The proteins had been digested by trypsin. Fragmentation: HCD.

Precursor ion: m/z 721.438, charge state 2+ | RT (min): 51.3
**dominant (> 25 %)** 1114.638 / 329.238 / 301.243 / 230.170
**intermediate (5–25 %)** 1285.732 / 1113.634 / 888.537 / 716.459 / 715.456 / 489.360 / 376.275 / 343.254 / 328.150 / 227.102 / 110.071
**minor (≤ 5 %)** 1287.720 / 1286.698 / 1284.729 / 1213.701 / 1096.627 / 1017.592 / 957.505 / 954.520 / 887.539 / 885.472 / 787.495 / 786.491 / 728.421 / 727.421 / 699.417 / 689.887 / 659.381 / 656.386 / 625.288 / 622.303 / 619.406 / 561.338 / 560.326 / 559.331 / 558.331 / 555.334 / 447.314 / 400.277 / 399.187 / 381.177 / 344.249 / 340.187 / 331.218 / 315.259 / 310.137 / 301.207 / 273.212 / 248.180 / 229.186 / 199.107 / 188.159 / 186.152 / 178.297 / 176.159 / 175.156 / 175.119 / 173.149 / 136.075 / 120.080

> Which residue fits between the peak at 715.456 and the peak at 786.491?
The step is 71.035; alanine (A) has residue mass 71.037 and matches it.

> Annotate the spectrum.
y1+ (376.275), y2+ (489.360), y4+ (715.456), y5+ (786.491), y6+ (887.539), y8+ (1113.634), b1+ (329.238), b3+ (555.334), b4+ (656.386), b5+ (727.421), a1+ (301.243), int PET (328.150), int PEL (340.187), int PETA (399.187), tag ion (230.170)

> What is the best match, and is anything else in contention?
[TMT6plex]-VPETAPELK[TMT6plex]
ID confidence: near certain
Alternative assignments: -

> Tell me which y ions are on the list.
y1, y2, y4, y5, y6 and y8.

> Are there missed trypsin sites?
None were missed.

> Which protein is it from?
E3 ubiquitin-protein ligase UBR3 (Ubr3, Q5U430, Mus musculus), residues 1004 to 1012.

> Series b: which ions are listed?
b1, b3, b4 and b5.